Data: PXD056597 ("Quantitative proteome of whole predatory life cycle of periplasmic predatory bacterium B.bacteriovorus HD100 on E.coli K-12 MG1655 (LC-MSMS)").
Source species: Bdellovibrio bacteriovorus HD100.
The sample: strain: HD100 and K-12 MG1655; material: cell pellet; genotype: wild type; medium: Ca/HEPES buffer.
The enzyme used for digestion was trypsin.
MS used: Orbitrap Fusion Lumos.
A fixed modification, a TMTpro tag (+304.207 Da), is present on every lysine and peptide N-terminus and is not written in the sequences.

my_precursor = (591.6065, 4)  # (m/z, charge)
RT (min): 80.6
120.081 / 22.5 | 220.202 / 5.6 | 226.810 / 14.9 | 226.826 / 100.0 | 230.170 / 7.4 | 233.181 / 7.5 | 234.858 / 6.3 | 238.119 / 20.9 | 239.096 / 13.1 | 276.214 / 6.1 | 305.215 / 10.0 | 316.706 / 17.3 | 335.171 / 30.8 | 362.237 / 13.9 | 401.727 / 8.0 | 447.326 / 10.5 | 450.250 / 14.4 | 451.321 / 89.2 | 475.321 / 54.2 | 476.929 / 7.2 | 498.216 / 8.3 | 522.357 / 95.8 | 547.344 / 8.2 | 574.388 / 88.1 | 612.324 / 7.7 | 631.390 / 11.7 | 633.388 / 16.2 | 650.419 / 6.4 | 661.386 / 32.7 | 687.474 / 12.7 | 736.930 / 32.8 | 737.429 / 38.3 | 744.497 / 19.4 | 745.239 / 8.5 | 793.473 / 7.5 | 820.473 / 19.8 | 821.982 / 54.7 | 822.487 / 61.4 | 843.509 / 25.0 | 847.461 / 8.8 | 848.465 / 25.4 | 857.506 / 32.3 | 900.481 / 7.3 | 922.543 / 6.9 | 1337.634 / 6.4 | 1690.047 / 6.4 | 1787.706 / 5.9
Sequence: GIVLGFNVRPDLGAQAK - 90% / GIVIGFNVRPDLGAQAK - 5%
The I/L forms fit the peaks equally well.
Formula: C95[13C]14H181N25[15N]4O28
Monoisotopic mass: 2362.3982 Da
Precursor mass error: -0.5 ppm
Bonds covered: 11 of 16
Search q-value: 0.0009
From protein: Translation initiation factor IF-2 (infB, Q6MMS6)
Taxon: Bdellovibrio bacteriovorus
Neutral mass: 2362.397 Da
Peak labels for the first candidate: {"imm. F": 120.08, "whole tag": 305.22, "b1": 362.24, "a2": 447.33, "y1": 451.32, "b2": 475.32, "y2": 522.36, "b3": 574.39, "y3-NH3": 633.39, "y3": 650.42, "b4": 687.47, "b11^2": 736.93, "b11^2 M+1": 737.43, "b5": 744.50, "b12^2": 793.47, "b13^2": 821.98, "b13^2 M+1": 822.49, "b14^2": 857.51}